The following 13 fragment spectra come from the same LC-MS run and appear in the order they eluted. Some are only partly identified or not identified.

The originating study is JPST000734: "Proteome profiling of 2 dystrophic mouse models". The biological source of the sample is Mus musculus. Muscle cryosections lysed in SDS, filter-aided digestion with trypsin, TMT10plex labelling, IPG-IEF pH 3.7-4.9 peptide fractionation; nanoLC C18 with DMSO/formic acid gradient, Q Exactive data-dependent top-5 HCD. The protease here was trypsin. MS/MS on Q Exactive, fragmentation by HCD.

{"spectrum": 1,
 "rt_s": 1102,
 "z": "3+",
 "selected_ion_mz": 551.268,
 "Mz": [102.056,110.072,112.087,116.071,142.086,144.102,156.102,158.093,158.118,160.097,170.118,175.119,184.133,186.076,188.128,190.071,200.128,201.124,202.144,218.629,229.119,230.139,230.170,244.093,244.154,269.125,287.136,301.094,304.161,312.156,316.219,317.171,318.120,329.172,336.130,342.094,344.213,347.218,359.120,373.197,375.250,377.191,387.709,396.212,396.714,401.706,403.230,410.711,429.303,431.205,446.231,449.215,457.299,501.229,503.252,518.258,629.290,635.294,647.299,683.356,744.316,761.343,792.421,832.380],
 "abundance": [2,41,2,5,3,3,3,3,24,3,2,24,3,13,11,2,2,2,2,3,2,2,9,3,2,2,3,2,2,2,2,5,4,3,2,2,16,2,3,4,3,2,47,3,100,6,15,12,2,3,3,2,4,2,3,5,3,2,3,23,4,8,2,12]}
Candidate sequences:
1. (tmt)-NID(-h2o)EHANEDVER (prob. 0.75)
2. (tmt)-NIDE(-h2o)HANEDVER (prob. 0.15)
Positional isomers that this scan does not fully resolve.
Protein's organism: Mus musculus
Peak labels under the best match:
- 110.072: immonium H
- 175.119: y1
- 683.356: b4
- 344.213: b1
- 403.230: y3
- 410.711: b5^2
- 832.380: y7
- 230.170: tag ion
- 761.343: y6
- 401.706: b5-H2O^2
- 518.258: y4
- 744.316: y6-NH3
- 457.299: b2
- 647.299: y5
- 359.120: internal NED
- 158.093: y1-NH3
- 503.252: b7^2
- 629.290: y5-H2O
- 446.231: b6^2
- 287.136: y2-NH3
- 112.087: immonium R-NH3
- 501.229: y4-NH3
- 316.219: a1
- 102.056: immonium E
- 304.161: y2
- 429.303: a2

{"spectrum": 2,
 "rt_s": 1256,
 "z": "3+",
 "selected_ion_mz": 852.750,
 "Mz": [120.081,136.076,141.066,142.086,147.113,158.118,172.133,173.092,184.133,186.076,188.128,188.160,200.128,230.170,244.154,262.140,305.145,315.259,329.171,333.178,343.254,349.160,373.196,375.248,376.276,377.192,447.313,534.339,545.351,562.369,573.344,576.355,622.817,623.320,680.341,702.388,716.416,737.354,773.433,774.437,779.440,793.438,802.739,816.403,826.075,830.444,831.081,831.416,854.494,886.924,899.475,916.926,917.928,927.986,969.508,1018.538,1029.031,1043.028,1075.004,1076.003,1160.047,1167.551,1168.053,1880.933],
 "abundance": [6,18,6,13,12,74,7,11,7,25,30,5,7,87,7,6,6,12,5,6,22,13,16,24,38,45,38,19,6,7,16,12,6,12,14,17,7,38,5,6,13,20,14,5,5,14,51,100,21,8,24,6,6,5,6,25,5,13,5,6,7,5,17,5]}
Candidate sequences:
1. (tmt)-ITEEQREENDSGTGGM(ox)EAK(tmt) via the M+1 peak (prob. 0.99)
Explained intensity: 47%; Bonds covered: 10 of 18; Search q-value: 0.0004; Protein's organism: Mus musculus; Order not fixed by the main ion series: T2-E3, R6-E8, N9-D10, S11-G15
Peak labels:
- 831.416: precursor-CH4SO^3 13C
- 230.170: tag ion
- 831.081: precursor-CH4SO^3
- 737.354: b10^2
- 447.313: y2
- 376.276: y1
- 1018.538: y9-CH4SO
- 343.254: b1
- 702.388: b4
- 573.344: b3
- 830.444: b5
- 576.355: y3
- 315.259: a1
- 623.320: b8^2 13C
- 716.416: y5-CH4SO
- 774.437: y6-CH4SO 13C
- 916.926: b15^2
- 622.817: b8^2
- 545.351: a3
- 773.433: y6-CH4SO

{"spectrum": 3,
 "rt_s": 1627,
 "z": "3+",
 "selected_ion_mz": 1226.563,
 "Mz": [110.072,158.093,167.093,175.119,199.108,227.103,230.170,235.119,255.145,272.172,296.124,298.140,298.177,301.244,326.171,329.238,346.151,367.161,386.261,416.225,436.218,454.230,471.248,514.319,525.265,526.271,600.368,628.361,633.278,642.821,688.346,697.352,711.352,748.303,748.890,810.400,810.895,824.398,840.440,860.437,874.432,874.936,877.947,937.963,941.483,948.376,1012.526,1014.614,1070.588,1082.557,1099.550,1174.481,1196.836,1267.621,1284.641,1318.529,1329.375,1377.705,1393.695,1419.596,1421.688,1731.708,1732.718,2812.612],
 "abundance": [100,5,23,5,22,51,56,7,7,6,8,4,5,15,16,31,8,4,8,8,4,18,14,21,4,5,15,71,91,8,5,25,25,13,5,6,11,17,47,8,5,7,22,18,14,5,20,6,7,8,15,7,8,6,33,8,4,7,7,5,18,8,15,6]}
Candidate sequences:
1. (tmt)-VGQNPDTASQGHPEVQAPSQTGSPEAEN(deam)GC(cam)GSPR via the M+1 peak (prob. 0.90)
Explained intensity: 79%; Bonds covered: 21 of 33; Protein's organism: Mus musculus; Order not fixed by the main ion series: P5-D6, Q10-G11, P13-E14, V15-Q16, P18-T21, G22-S23, P24-E25, A26-E27, G29-C30, G31-S32
Peak labels:
- 110.072: immonium H
- 633.278: y6
- 628.361: b4
- 230.170: tag ion
- 227.103: internal PE
- 840.440: b6
- 1284.641: b11
- 329.238: b1
- 711.352: b12^2
- 199.108: internal PE-CO
- 514.319: b3
- 1012.526: b8
- 454.230: internal PEVQ
- 1421.688: b12
- 937.963: b16^2
- 824.398: b14^2
- 326.171: internal PEV
- 301.244: a1
- 1099.550: b9
- 1732.718: y17 13C
- 600.368: a4
- 941.483: b7
- 748.303: y7
- 416.225: y4
- 1731.708: y17
- 1318.529: y13
- 386.261: b2
- 1393.695: a12
- 255.145: y2-NH3
- 235.119: internal HP
- 1174.481: y11
- 272.172: y2
- 1267.621: b11-NH3
- 175.119: y1
- 158.093: y1-NH3
- 948.376: y9
- 526.271: internal PEVQA 13C
- 298.140: internal PEA
- 525.265: internal PEVQA

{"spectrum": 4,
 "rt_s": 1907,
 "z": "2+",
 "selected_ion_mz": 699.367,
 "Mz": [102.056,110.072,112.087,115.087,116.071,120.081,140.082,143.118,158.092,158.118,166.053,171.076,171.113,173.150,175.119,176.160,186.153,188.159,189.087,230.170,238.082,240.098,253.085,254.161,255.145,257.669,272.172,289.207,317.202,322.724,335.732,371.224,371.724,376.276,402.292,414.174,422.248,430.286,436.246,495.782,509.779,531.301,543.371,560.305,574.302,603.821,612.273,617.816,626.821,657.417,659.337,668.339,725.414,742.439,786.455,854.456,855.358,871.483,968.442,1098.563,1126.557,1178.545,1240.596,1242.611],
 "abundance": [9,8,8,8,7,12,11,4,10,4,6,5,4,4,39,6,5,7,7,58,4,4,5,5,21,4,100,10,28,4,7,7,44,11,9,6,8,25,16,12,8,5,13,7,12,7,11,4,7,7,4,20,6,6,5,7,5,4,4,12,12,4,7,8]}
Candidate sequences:
1. (tmt)-SLLNEGD(-h2o)GEPR (prob. 0.75)
2. (tmt)-SLLNEGDGE(-h2o)PR (prob. 0.15)
3. other (prob. 0.10)
Positional isomers that this scan does not fully resolve.
Protein's organism: Mus musculus
Peak labels under the best match:
- 272.172: y2
- 230.170: tag ion
- 175.119: y1
- 317.202: b1
- 430.286: b2
- 255.145: y2-NH3
- 543.371: b3
- 1098.563: a9
- 1126.557: b9
- 612.273: y6
- 158.092: y1-NH3
- 289.207: a1
- 402.292: a2
- 102.056: immonium E
- 112.087: immonium R-NH3
- 657.417: b4
- 855.358: y8
- 254.161: y2-H2O
- 786.455: b5
- 968.442: y9

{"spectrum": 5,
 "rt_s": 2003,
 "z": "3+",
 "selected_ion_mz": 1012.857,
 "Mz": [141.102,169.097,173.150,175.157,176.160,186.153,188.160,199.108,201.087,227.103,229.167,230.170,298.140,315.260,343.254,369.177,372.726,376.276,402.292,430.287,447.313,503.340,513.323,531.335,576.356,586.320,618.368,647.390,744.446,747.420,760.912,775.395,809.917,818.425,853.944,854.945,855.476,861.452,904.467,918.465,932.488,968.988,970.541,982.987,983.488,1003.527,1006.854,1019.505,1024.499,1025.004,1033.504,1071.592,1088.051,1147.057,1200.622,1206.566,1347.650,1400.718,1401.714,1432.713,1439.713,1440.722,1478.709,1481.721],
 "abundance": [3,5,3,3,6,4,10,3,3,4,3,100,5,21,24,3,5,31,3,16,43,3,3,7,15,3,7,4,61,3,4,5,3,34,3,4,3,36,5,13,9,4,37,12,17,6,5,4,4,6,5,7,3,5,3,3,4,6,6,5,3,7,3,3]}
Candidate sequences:
1. (tmt)-LSTSQDAAC(cam)K(tmt)DAEETPEPAEAK(tmt) via the M+1 peak (prob. 0.99)
Explained intensity: 87%; Bonds covered: 18 of 21; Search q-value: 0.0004; Protein's organism: Mus musculus; Order not fixed by the main ion series: Q5-D6, C9-K10, P16-E17
Peak labels:
- 230.170: tag ion
- 744.446: y5
- 447.313: y2
- 970.541: y7
- 861.452: b6
- 818.425: b11^2
- 376.276: y1
- 343.254: b1
- 315.260: a1
- 983.488: b14^2 13C
- 430.287: b2
- 576.356: y3
- 918.465: b13^2
- 982.987: b14^2
- 932.488: b7
- 1071.592: y8
- 618.368: b4
- 531.335: b3
- 1025.004: b15-NH3^2
- 1401.714: y11 13C
- 1003.527: b8
- 1400.718: y11
- 1033.504: b15^2
- 169.097: internal PA
- 298.140: internal EPA
- 1006.854: precursor-NH3^3
- 372.726: y5^2
- 647.390: y4
- 227.103: internal PE
- 1024.499: b15-H2O^2
- 760.912: b10^2
- 513.323: b3-H2O
- 1088.051: y16^2
- 402.292: a2
- 853.944: b12^2
- 503.340: a3
- 369.177: internal PAEA
- 1200.622: y9
- 809.917: b11-NH3^2
- 199.108: internal TP
- 141.102: internal PA-CO
- 855.476: y6-H2O
- 201.087: internal AE

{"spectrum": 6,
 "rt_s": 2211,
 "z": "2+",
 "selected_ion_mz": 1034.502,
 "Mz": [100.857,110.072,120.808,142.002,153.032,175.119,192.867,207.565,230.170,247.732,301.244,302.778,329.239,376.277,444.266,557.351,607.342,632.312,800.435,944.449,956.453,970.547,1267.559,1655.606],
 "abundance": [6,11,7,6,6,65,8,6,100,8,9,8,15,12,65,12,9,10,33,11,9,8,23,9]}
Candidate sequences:
1. (tmt)-VDLQDHGESAYAVYDR via the M+1 peak (prob. 0.90)
Explained intensity: 78%; Bonds covered: 6 of 15; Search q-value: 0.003; Protein's organism: Mus musculus; Order not fixed by the main ion series: Q4-D5, H6-E8, S9-D15
Peak labels:
- 230.170: tag ion
- 444.266: b2
- 175.119: y1
- 800.435: b5
- 1267.559: y11
- 329.239: b1
- 557.351: b3
- 110.072: immonium H
- 944.449: y8
- 632.312: b10-H2O^2
- 301.244: a1

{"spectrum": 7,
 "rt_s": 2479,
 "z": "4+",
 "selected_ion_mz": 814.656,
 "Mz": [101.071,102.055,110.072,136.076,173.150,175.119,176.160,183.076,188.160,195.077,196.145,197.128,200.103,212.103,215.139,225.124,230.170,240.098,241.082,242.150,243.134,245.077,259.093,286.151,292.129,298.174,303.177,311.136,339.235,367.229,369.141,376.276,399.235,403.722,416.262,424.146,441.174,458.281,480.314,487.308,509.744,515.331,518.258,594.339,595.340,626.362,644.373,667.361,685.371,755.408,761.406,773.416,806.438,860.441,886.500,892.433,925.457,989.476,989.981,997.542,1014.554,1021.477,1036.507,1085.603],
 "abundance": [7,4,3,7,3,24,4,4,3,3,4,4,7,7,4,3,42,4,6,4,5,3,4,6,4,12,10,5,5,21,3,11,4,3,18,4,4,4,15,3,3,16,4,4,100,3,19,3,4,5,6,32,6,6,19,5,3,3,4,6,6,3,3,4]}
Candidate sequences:
1. (tmt)-HLDPNNDEK(tmt)M(ox)DEEQAQIEEVLQR via the M+1 peak (prob. 0.99)
Explained intensity: 82%; Bonds covered: 17 of 22; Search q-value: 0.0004; Protein's organism: Mus musculus; Order not fixed by the main ion series: P4-N5, N6-D7, E8-K9, M10-D11
Peak labels:
- 595.340: b3
- 230.170: tag ion
- 773.416: y6
- 175.119: y1
- 367.229: b1
- 644.373: y5
- 886.500: y7
- 416.262: y3
- 515.331: y4
- 480.314: b2
- 298.174: b3^2
- 303.177: y2
- 200.103: internal QA
- 212.103: internal PN
- 101.071: immonium Q
- 286.151: y2-NH3
- 1014.554: y8
- 241.082: internal EE-H2O
- 806.438: b5
- 761.406: b9^2
- 339.235: a1
- 755.408: y6-H2O
- 892.433: b11^2
- 243.134: internal IE
- 215.139: internal IE-CO
- 518.258: b7^2
- 1085.603: y9
- 259.093: internal EE
- 242.150: internal QI
- 441.174: internal DPNN
- 102.055: immonium E
- 399.235: y3-NH3
- 225.124: internal IE-H2O
- 487.308: internal EK(tmt)
- 626.362: y5-H2O
- 403.722: b5^2
- 509.744: b7-NH3^2
- 1021.477: b13^2
- 110.072: immonium H
- 245.077: internal DE

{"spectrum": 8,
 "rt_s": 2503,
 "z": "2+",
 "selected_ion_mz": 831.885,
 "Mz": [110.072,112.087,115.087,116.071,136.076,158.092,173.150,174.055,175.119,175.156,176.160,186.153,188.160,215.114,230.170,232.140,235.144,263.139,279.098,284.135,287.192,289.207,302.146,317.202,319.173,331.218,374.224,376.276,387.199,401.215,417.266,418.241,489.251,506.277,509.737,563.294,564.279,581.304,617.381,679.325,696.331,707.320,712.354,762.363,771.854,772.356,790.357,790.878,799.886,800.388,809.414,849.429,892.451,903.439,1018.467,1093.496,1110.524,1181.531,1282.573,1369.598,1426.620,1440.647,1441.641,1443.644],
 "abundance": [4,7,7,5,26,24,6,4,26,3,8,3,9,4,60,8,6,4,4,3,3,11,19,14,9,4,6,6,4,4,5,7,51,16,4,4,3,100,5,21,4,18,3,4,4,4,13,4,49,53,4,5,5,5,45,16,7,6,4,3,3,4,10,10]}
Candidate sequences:
1. (tmt)-SGDW(diox)M(ox)IDYVSGR (prob. 0.90)
Explained intensity: 79%; Bonds covered: 11 of 11; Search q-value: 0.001; Protein's organism: Mus musculus; Order not fixed by the main ion series: none
Peak labels:
- 581.304: y5
- 230.170: tag ion
- 800.388: precursor-CH4SO^2 13C
- 489.251: b3
- 799.886: precursor-CH4SO^2
- 1018.467: b7-CH4SO
- 175.119: y1
- 136.076: immonium Y
- 158.092: y1-NH3
- 679.325: a4
- 302.146: y3-NH3
- 707.320: b4
- 317.202: b1
- 790.357: b5-CH4SO
- 289.207: a1
- 319.173: y3
- 232.140: y2
- 418.241: y4
- 1110.524: y9-CH4SO
- 112.087: immonium R-NH3
- 235.144: internal YV-CO
- 374.224: b2
- 1181.531: b8-CH4SO
- 892.451: y8-CH4SO
- 903.439: b6-CH4SO
- 563.294: y5-H2O
- 1282.573: y11-CH4SO
- 263.139: internal YV
- 696.331: y6
- 401.215: y4-NH3
- 279.098: internal DY
- 809.414: y7
- 215.114: y2-NH3
- 564.279: y5-NH3

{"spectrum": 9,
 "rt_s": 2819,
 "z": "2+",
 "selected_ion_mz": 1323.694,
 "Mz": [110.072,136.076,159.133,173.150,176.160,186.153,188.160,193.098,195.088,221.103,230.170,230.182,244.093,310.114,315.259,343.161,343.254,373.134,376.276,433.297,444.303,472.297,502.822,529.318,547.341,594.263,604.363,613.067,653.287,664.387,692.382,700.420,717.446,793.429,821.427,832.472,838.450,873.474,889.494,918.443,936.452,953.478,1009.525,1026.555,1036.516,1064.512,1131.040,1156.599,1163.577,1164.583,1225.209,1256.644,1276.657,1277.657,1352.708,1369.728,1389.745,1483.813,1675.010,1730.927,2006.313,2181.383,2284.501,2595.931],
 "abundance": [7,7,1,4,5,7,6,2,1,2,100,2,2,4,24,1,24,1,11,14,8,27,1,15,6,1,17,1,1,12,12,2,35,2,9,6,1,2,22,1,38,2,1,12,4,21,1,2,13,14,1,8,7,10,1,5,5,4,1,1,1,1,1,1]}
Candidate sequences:
1. (tmt)-IEGYEDQVLITEHGDLGNGK(tmt) via the M+1 peak (prob. 0.99)
Explained intensity: 90%; Bonds covered: 18 of 19; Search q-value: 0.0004; Protein's organism: Mus musculus; Order not fixed by the main ion series: T11-E12
Peak labels:
- 230.170: tag ion
- 936.452: b6
- 717.446: y5
- 472.297: b2
- 315.259: a1
- 343.254: b1
- 889.494: y7
- 1064.512: b7
- 604.363: y4
- 529.318: b3
- 1164.583: b8 13C
- 433.297: y2
- 1163.577: b8
- 692.382: b4
- 664.387: a4
- 1026.555: y8
- 376.276: y1
- 1277.657: b9 13C
- 821.427: b5
- 444.303: a2
- 1256.644: y10
- 1276.657: b9
- 136.076: immonium Y
- 110.072: immonium H
- 547.341: y3
- 832.472: y6
- 1369.728: y11
- 1389.745: b10
- 310.114: internal HGD
- 1036.516: a7
- 700.420: y5-NH3
- 793.429: a5
- 244.093: internal DQ
- 918.443: b6-H2O
- 1352.708: y11-NH3
- 343.161: internal DQV
- 195.088: internal HG
- 373.134: internal EDQ
- 1009.525: y8-NH3

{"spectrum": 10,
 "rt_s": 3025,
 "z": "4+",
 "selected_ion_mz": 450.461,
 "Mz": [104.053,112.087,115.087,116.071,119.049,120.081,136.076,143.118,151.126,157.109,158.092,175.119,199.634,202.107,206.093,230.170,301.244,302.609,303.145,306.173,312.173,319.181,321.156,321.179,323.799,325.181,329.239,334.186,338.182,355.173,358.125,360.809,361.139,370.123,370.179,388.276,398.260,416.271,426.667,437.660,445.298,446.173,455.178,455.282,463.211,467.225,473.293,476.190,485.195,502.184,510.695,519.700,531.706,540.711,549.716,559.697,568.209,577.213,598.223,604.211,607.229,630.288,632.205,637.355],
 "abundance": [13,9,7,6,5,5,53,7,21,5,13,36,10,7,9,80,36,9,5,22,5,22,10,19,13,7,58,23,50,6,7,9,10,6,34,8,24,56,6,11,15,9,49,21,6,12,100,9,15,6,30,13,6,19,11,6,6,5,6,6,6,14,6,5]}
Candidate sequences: no confident match

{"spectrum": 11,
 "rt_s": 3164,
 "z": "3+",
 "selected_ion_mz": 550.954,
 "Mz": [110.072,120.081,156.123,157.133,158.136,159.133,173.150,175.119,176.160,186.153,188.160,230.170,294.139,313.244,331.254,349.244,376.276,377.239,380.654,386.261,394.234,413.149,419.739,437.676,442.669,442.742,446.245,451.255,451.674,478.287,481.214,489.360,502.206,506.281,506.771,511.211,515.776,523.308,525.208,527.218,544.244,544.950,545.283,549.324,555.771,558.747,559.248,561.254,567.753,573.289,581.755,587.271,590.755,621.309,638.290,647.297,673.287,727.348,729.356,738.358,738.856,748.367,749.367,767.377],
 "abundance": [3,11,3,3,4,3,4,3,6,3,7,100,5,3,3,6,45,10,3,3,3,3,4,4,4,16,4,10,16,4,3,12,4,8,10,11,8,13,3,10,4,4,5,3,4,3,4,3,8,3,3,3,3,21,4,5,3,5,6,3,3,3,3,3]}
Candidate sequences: no reliable match

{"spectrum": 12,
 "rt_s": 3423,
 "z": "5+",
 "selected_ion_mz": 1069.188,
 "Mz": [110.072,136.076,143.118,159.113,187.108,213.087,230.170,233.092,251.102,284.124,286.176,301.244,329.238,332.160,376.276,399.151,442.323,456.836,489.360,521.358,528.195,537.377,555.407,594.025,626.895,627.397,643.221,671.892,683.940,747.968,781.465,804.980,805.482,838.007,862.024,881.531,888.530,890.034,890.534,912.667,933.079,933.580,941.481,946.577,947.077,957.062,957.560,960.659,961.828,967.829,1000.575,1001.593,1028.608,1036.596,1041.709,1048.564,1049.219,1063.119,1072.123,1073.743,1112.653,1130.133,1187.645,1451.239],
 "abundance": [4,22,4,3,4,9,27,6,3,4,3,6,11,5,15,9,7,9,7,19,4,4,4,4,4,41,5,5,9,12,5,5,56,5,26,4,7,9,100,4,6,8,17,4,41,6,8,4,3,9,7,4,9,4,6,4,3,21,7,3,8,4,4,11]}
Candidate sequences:
1. (tmt)-VILK(tmt)EPDLQDLGIYSVVVPDADEDTSASHTLTEEELNK(tmt)LK(tmt) via the M+1 peak (prob. 0.99)
Explained intensity: 87%; Bonds covered: 26 of 39; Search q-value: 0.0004; Protein's organism: Mus musculus; Order not fixed by the main ion series: P6-D7, P19-E23, T25-A27, T32-E35, N37-K38
Peak labels:
- 890.534: b12^2
- 805.482: b10^2
- 627.397: b7^2
- 947.077: b13^2
- 230.170: tag ion
- 862.024: b11^2
- 136.076: immonium Y
- 1063.119: b15-H2O^2
- 521.358: b5^2
- 376.276: y1
- 747.968: b9^2
- 1451.239: y22^2
- 329.238: b1
- 399.151: internal PDAD
- 967.829: y22^3
- 213.087: internal PD
- 683.940: b8^2
- 1028.608: b14^2
- 456.836: b4^2
- 1112.653: b16-H2O^2
- 957.560: y12^2 13C
- 888.530: y11^2
- 442.323: b2
- 1072.123: b15^2
- 1000.575: y13^2
- 489.360: y2
- 301.244: a1
- 1041.709: b5
- 957.062: y12^2
- 233.092: internal YS-H2O
- 838.007: y10^2
- 643.221: internal PDADED
- 781.465: y9^2
- 555.407: b3
- 1130.133: y16^2
- 284.124: internal PDA
- 537.377: y5^2
- 187.108: internal SV
- 881.531: b12-H2O^2
- 960.659: y4
- 528.195: internal PDADE
- 110.072: immonium H
- 1187.645: y17^2
- 912.667: b4
- 1073.743: y5
- 286.176: internal SVV
- 251.102: internal YS
- 159.113: internal SV-CO

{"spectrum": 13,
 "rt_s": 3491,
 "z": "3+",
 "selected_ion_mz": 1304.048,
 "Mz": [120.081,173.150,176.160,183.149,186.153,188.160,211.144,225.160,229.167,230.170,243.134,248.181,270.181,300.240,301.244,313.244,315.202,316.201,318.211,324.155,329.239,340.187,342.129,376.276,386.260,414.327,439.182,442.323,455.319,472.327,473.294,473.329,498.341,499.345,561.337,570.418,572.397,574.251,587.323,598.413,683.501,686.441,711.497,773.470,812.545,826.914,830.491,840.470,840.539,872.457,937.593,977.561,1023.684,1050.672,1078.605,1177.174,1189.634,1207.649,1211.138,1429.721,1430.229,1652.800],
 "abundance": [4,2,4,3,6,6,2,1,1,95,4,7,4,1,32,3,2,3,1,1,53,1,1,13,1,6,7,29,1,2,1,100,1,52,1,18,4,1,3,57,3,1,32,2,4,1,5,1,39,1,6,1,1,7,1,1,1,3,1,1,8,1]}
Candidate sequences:
1. (tmt)-VIGVLEPLPPEDYTK(tmt)LEFSDETFGSNVPK(tmt) via the M+2 peak (prob. 0.99)
Explained intensity: 91%; Bonds covered: 17 of 28; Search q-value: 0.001; Protein's organism: Mus musculus; Order not fixed by the main ion series: P9-D20
Peak labels:
- 473.329: y2
- 230.170: tag ion
- 598.413: b4
- 329.239: b1
- 499.345: b3
- 840.539: b6
- 711.497: b5
- 301.244: a1
- 442.323: b2
- 570.418: a4
- 376.276: y1
- 1430.229: y21^2 13C
- 439.182: internal PPED
- 1050.672: b8
- 937.593: b7
- 414.327: a2
- 830.491: y6
- 120.081: immonium F
- 572.397: y3
- 243.134: internal LE
- 270.181: internal IGV
- 812.545: a6
- 183.149: internal PL-CO
- 683.501: a5
- 1207.649: y9
- 211.144: internal PL
- 773.470: y5
- 342.129: internal PED
- 686.441: y4
- 1078.605: y8
- 340.187: internal LEP
- 324.155: internal PPE
- 1189.634: y9-H2O
- 977.561: y7
- 1429.721: y21^2
- 455.319: y2-H2O